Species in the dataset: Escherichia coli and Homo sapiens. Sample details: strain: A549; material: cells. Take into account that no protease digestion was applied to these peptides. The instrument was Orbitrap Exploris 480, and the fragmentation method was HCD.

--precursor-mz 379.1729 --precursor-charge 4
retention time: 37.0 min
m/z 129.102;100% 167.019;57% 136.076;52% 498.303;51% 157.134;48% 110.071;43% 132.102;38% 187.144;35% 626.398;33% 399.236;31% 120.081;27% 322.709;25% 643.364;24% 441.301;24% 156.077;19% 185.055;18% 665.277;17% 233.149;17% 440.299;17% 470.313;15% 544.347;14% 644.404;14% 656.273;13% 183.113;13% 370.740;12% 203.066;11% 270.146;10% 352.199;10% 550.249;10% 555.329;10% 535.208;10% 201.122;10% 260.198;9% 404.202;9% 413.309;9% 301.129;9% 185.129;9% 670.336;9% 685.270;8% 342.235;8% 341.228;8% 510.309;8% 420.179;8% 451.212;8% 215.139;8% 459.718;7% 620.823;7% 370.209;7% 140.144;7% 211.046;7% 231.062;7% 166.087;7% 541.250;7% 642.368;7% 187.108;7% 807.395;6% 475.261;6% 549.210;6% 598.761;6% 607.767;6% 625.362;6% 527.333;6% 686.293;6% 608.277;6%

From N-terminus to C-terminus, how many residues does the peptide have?
Its length is 12 residues.

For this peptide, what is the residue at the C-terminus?
L/I, leucine or isoleucine.

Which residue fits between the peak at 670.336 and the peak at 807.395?
Gap 137.059: histidine (H), residue mass 137.059.

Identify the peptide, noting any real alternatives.
ALDDYEHHYHTL (confidence 99%)

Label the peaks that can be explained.
110.071 → immonium H
132.102 → y1
136.076 → immonium Y
157.134 → a2
185.129 → b2
215.139 → y2-H2O
233.149 → y2
352.199 → y3-H2O
370.209 → y3
404.202 → y6^2+
459.718 → y7-H2O^2+
541.250 → y8-H2O^2+
550.249 → y8^2+
598.761 → y9-H2O^2+
607.767 → y9^2+
656.273 → y10-H2O^2+
665.277 → y10^2+
670.336 → y5
807.395 → y6

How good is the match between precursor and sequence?
Theory gives m/z 379.1731; the error is then -0.6 ppm.